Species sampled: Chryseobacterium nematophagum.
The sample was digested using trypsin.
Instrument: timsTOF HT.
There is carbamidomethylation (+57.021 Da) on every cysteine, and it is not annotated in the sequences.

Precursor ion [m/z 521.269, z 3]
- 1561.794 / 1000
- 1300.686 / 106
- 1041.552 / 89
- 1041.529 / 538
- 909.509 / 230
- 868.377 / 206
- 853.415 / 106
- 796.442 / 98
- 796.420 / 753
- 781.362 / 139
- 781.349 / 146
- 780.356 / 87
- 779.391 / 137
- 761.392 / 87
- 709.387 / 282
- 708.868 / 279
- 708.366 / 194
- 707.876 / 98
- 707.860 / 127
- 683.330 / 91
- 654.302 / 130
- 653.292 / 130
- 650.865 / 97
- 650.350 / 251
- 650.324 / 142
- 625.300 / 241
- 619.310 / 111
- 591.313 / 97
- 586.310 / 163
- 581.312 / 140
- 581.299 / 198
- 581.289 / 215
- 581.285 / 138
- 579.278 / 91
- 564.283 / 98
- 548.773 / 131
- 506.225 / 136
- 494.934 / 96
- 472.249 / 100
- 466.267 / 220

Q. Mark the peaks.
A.
466.267: y4
581.289: y5
709.387: y6
796.420: y7
909.509: y8
586.310: y10(2+)
650.350: y11(2+)
707.860: y12(2+)
472.249: y12(3+)
506.225: b4
653.292: b5
853.415: b7
548.773: b9(2+)
779.391: y7-NH3
625.300: a5
1561.794: prec
708.366: y12(2+) isotope
708.868: y12(2+) 2nd isotope

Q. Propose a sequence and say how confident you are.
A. FDKDFISKDTFAK
Reliability: 0.99